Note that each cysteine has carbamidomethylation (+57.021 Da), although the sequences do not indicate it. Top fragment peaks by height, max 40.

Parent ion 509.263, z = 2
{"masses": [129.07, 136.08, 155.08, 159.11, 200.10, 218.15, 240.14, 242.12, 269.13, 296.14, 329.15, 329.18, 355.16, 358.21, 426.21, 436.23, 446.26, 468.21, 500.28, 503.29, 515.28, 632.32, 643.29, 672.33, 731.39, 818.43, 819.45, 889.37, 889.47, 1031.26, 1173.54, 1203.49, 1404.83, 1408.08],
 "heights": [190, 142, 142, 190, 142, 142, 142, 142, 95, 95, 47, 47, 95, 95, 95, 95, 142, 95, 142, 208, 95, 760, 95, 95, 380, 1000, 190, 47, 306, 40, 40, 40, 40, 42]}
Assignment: GAASVEGVEAK (confidence 99%)
PTMs: none; Formula: C42H72N12O17; Calculated monoisotopic mass: 1016.5138 Da; Intensity explained: 62%; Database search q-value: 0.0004
Fragment assignments: 818.43 -> y8 | 632.32 -> y6 | 731.39 -> y7 | 889.47 -> y9 | 503.29 -> y5 | 129.07 -> b2 | 200.10 -> b3 | 218.15 -> y2 | 446.26 -> y4 | 269.13 -> b4-H2O | 436.23 -> y9-H2O²⁺ | 329.18 -> y3-H2O

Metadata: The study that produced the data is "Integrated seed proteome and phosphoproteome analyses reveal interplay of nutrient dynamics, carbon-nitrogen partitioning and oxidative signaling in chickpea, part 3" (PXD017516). Sample origin: Cicer arietinum. Phosphoproteome study of chickpea seeds across three sequential developmental phases (nutrient synthesis, accumulation and utilization), spanning the photoheterotrophic developing seed to mature and germinating seeds. TiO2-enriched phosphopeptides from each phase were analysed in triplicate. The digest was prepared with trypsin. Mass spectrometer used: TripleTOF 6600.